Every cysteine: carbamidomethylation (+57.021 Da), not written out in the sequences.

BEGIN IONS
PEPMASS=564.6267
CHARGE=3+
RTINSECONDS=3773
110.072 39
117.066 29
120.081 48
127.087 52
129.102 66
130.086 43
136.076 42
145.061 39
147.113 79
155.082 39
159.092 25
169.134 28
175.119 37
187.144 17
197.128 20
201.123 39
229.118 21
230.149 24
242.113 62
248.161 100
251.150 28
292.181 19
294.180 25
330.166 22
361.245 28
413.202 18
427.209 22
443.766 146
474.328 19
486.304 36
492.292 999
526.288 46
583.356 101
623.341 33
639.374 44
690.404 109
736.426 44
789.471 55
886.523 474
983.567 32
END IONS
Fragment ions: y1 +R at 175.119, y4 +PLT at 486.304, y5 +P at 583.356, y5(2+) at 292.181, b2 +LH at 251.150, immonium H at 110.072, immonium Y at 136.076
Interpretation: LHYHLGCLDPPLTR (90%)
Mods: only the fixed ones | Formula: C76H118N22O20S | Theoretical neutral mass: 1690.8613 Da | Mass error: -1.8 ppm | Protein match: PHD finger protein 14 (PHF14, O94880) | Organism: Homo sapiens | Precursor neutral mass: 1690.858 Da

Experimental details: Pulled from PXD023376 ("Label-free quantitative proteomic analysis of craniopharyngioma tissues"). The sample analysed here came from Homo sapiens. Sample conditions: material: tumor tissue; clinical group: adamantinomatous craniopharyngioma. Proteolysis was carried out with trypsin. The measurements used Q Exactive Plus as the mass spectrometer and HCD for fragmentation.